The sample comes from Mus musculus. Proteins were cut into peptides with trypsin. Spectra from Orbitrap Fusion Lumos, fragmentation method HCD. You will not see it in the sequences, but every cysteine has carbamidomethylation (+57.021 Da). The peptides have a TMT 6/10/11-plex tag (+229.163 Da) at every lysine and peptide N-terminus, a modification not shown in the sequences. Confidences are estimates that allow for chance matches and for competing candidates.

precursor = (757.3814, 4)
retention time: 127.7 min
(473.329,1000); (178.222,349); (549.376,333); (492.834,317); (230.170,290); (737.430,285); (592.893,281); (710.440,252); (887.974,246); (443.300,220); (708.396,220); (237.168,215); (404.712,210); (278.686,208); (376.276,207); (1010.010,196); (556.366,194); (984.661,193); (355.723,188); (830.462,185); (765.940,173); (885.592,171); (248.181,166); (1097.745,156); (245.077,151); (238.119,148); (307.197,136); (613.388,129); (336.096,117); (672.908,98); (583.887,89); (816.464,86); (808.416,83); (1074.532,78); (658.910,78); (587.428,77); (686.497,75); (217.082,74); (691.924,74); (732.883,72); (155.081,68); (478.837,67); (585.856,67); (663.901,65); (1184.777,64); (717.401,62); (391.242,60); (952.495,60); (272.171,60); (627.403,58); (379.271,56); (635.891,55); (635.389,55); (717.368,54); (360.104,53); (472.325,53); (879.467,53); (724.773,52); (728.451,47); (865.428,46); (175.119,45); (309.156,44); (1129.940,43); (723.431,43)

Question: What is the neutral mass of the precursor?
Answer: It is 3025.496 Da, since (m/z − 1.00728) × 4 gives that value.

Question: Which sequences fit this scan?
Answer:
#1 KVAQVLSCEGEDEDEAPGT[+79.9663]PK - 0.99

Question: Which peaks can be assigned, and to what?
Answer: 155.081 (int(PG)); 217.082 (int(ED-CO)); 230.170 (intact tag); 237.168 (y2^2); 245.077 (int(ED)); 278.686 (y3-H3PO4^2); 307.197 (y4-H3PO4^2); 336.096 (int(PGT[+79.9663])); 355.723 (y5-H3PO4^2); 360.104 (int(DED)); 376.276 (y1); 379.271 (b3^2); 391.242 (y6-H3PO4^2); 404.712 (y5^2); 443.300 (b4^2); 473.329 (y2); 492.834 (b5^2); 549.376 (b6^2); 556.366 (y3-H3PO4); 583.887 (b7-H2O^2); 587.428 (b1); 592.893 (b7^2); 613.388 (y4-H3PO4); 663.901 (b8-H2O^2); 672.908 (b8^2); 686.497 (b2); 710.440 (y5-H3PO4); 732.883 (p-H3PO4^4); 737.430 (b9^2); 765.940 (b10^2); 808.416 (y5); 830.462 (b11^2); 885.592 (b4); 887.974 (b12^2); 952.495 (b13^2); 984.661 (b5); 1010.010 (b14^2); 1074.532 (b15^2); 1097.745 (b6); 1184.777 (b7)

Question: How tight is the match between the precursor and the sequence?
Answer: The deviation from the calculated m/z of 757.3804 is +1.4 ppm.

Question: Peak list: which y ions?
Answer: y1, y2 and y5.